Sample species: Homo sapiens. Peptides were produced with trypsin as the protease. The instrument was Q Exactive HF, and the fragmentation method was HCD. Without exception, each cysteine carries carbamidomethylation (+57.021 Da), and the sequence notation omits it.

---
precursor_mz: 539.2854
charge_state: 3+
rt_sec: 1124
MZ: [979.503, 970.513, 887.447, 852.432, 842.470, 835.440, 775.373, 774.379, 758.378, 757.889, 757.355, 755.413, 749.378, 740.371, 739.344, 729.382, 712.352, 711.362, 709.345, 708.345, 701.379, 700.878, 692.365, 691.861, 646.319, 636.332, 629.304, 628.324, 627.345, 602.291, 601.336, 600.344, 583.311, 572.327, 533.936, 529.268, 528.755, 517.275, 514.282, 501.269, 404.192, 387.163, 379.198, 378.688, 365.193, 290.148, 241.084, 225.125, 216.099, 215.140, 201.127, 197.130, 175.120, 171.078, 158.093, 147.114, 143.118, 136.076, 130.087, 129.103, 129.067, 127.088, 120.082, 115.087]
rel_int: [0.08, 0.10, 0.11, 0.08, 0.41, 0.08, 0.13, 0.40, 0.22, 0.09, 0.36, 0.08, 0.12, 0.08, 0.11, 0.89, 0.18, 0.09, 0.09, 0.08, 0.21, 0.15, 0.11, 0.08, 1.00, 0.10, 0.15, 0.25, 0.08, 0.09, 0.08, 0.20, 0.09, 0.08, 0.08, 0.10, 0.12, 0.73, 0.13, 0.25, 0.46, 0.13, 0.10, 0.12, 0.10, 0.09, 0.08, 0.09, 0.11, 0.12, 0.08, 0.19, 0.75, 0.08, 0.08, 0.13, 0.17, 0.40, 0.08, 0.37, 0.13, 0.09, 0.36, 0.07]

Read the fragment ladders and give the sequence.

Given a precursor m/z of 539.2854 and a charge of 3+, the neutral mass equals 1614.834 Da.

y-ion series, C-terminus onward, starting at 19.018 (water plus a proton):
y1 175.120: +156.102 = R
y2 290.148: +115.028 = D
y3 404.192: +114.044 = N
y4 517.275: +113.083 = L/I
y5 646.319: +129.044 = E
y6 774.379: +128.060 = Q
Difference between MH+ and the last y ion: 841.46 = an open gap

b series, N-terminal end first, starting from the mass of a proton (1.007):
b2 216.099: +215.092 = a gap consistent with N + T, or Q + S
b? 501.269: +285.170 = an open gap
b? 600.344: +99.075 = V
b? 729.382: +129.038 = E
b? 842.470: +113.088 = L/I
b? 970.513: +128.043 = Q

Putting the steps together: <gap 215.092><gap 285.170>VELQELNDR. This is not a full sequence. Any L could be I.

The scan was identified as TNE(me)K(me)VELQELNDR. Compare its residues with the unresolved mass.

- TN: calculated 215.091, observed 215.092
- E(me)K(me): calculated 285.169, observed 285.170
Whole peptide: calculated 1614.821 Da, measured 1614.834.

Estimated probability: 0.90
Assigned peaks: 158.09 (y1-NH3), 175.12 (y1), 216.10 (b2), 290.15 (y2), 365.19 (b6 2+), 378.69 (y6-H2O 2+), 387.16 (y3-NH3), 404.19 (y3), 501.27 (b4), 517.28 (y4), 583.31 (b5-NH3), 600.34 (b5), 646.32 (y5), 691.86 (y11-H2O 2+), 692.37 (y11-NH3 2+), 700.88 (y11 2+), 701.38 (y11 2+ M+1), 711.36 (b6-H2O), 712.35 (b6-NH3), 729.38 (b6), 749.38 (y12-NH3 2+), 757.36 (y6-NH3), 757.89 (y12 2+), 774.38 (y6), 842.47 (b7), 970.51 (b8)